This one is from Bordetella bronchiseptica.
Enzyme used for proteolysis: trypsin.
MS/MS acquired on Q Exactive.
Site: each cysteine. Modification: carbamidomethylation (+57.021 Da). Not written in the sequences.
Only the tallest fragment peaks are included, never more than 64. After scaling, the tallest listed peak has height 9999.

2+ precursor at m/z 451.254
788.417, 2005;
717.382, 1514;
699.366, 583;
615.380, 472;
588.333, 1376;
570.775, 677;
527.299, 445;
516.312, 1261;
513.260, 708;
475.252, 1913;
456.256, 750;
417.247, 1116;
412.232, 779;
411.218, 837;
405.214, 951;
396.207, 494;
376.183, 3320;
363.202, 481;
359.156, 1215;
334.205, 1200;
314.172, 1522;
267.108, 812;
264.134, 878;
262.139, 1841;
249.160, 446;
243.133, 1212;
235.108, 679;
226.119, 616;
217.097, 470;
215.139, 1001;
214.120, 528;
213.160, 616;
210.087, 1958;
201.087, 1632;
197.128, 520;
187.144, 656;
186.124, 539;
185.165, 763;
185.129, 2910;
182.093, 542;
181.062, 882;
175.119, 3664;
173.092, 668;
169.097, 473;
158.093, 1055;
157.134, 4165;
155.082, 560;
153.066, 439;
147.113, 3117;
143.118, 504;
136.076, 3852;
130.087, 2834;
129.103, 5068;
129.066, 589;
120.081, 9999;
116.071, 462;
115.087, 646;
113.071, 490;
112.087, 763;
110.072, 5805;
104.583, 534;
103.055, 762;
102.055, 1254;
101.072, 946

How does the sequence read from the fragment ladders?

Since the precursor at m/z 451.254 has charge 2+, its neutral mass is 900.493 Da.

y series, read from the C-terminus, beginning at water plus a proton (19.018):
y1 147.113: +128.095 = K
y2 262.139: +115.026 = D
y3 376.183: +114.044 = N
y4 475.252: +99.069 = V
y5 588.333: +113.081 = L/I
y6 717.382: +129.049 = E
y7 788.417: +71.035 = A
MH+ exceeds the last y ion by 113.08, corresponding to L/I

From a start of one proton (1.007), the b ions read from the N-terminal end:
b2 185.129: +184.122 = maybe A + L/I; order not shown
b3 314.172: +129.043 = E

Assigned peptide IAELVNDK, theoretical mass 900.492 Da. Caveat: nothing in these steps tells L from I.

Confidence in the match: almost certain, 99%
Peak annotations:
102.055 → imm. E
129.103 → y1-H2O
130.087 → y1-NH3
147.113 → y1
157.134 → a2
185.129 → b2
262.139 → y2
314.172 → b3
359.156 → y3-NH3
376.183 → y3
475.252 → y4
588.333 → y5
699.366 → y6-H2O
717.382 → y6
788.417 → y7